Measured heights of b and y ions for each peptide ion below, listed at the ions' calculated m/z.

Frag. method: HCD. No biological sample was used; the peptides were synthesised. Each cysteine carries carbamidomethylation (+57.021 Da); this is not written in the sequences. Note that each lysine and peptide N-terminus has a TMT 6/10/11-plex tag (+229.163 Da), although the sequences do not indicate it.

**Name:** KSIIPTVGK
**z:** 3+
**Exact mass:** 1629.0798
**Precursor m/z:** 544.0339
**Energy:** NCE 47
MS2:
m/z: 294.218 Int.: 17 = b(1)++
m/z: 337.734 Int.: 100 = b(2)++
m/z: 376.276 Int.: 18 = y(1)
m/z: 394.276 Int.: 57 = b(3)++
m/z: 433.297 Int.: 60 = y(2)
m/z: 450.818 Int.: 18 = b(4)++
m/z: 532.366 Int.: 30 = y(3)
m/z: 549.868 Int.: 2 = b(6)++
m/z: 587.428 Int.: 18 = b(1)
m/z: 633.413 Int.: 25 = y(4)
m/z: 674.460 Int.: 22 = b(2)
m/z: 730.466 Int.: 35 = y(5)
m/z: 787.544 Int.: 10 = b(3)
m/z: 843.550 Int.: 3 = y(6)
m/z: 900.628 Int.: 4 = b(4)

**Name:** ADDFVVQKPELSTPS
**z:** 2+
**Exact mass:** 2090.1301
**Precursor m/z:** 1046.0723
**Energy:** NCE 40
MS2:
m/z: 203.103 Int.: 23 = y(2)
m/z: 301.207 Int.: 16 = b(1)
m/z: 304.150 Int.: 3 = y(3)
m/z: 416.234 Int.: 37 = b(2)
m/z: 531.261 Int.: 100 = b(3)
m/z: 678.330 Int.: 45 = b(4)
m/z: 681.395 Int.: 27 = b(8)++
m/z: 729.922 Int.: 2 = b(9)++
m/z: 730.362 Int.: 1 = y(7)
m/z: 777.398 Int.: 41 = b(5)
m/z: 780.945 Int.: 6 = y(12)++
m/z: 794.443 Int.: 24 = b(10)++
m/z: 850.985 Int.: 7 = b(11)++
m/z: 876.466 Int.: 22 = b(6)
m/z: 894.501 Int.: 6 = b(12)++
m/z: 1004.525 Int.: 14 = b(7)
m/z: 1087.620 Int.: 2 = y(8)
m/z: 1361.783 Int.: 1 = b(8)

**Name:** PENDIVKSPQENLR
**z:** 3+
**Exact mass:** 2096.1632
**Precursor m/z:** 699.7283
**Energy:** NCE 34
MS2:
m/z: 288.203 Int.: 6 = y(2)
m/z: 402.246 Int.: 30 = y(3)
m/z: 456.266 Int.: 22 = b(2)
m/z: 531.289 Int.: 3 = y(4)
m/z: 570.308 Int.: 8 = b(3)
m/z: 600.849 Int.: 18 = y(8)++
m/z: 627.877 Int.: 57 = b(7)++
m/z: 650.383 Int.: 18 = y(9)++
m/z: 671.393 Int.: 46 = b(8)++
m/z: 685.335 Int.: 87 = b(4)
m/z: 706.925 Int.: 100 = y(10)++
m/z: 756.400 Int.: 26 = y(6)
m/z: 764.438 Int.: 4 = y(11)++
m/z: 783.948 Int.: 17 = b(10)++
m/z: 798.419 Int.: 16 = b(5)
m/z: 821.460 Int.: 17 = y(12)++
m/z: 843.432 Int.: 21 = y(7)
m/z: 848.470 Int.: 23 = b(11)++
m/z: 885.981 Int.: 3 = y(13)++
m/z: 897.488 Int.: 13 = b(6)
m/z: 905.491 Int.: 18 = b(12)++
m/z: 962.033 Int.: 24 = b(13)++
m/z: 1200.690 Int.: 6 = y(8)

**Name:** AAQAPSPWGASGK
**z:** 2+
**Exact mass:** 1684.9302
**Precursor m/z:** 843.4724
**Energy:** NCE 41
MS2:
m/z: 301.207 Int.: 42 = b(1)
m/z: 372.244 Int.: 55 = b(2)
m/z: 376.276 Int.: 14 = y(1)
m/z: 433.297 Int.: 18 = y(2)
m/z: 466.264 Int.: 1 = y(7)++
m/z: 500.303 Int.: 100 = b(3)
m/z: 520.329 Int.: 26 = y(3)
m/z: 571.340 Int.: 42 = b(4)
m/z: 591.366 Int.: 12 = y(4)
m/z: 648.388 Int.: 36 = y(5)
m/z: 668.393 Int.: 4 = b(5)
m/z: 755.425 Int.: 12 = b(6)
m/z: 834.467 Int.: 9 = y(6)
m/z: 931.520 Int.: 35 = y(7)
m/z: 1018.552 Int.: 8 = y(8)
m/z: 1038.557 Int.: 2 = b(8)
m/z: 1095.578 Int.: 2 = b(9)
m/z: 1115.605 Int.: 16 = y(9)
m/z: 1166.616 Int.: 1 = b(10)
m/z: 1186.642 Int.: 3 = y(10)

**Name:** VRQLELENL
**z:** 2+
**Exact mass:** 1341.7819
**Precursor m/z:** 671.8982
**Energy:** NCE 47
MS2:
m/z: 132.102 Int.: 11 = y(1)
m/z: 246.145 Int.: 6 = y(2)
m/z: 329.239 Int.: 24 = b(1)
m/z: 363.745 Int.: 16 = b(4)++
m/z: 428.266 Int.: 100 = b(5)++
m/z: 484.808 Int.: 14 = b(6)++
m/z: 485.340 Int.: 30 = b(2)
m/z: 549.329 Int.: 14 = b(7)++
m/z: 606.351 Int.: 2 = b(8)++
m/z: 613.398 Int.: 6 = b(3)
m/z: 726.482 Int.: 6 = b(4)
m/z: 855.525 Int.: 28 = b(5)
m/z: 968.609 Int.: 3 = b(6)
m/z: 1097.652 Int.: 3 = b(7)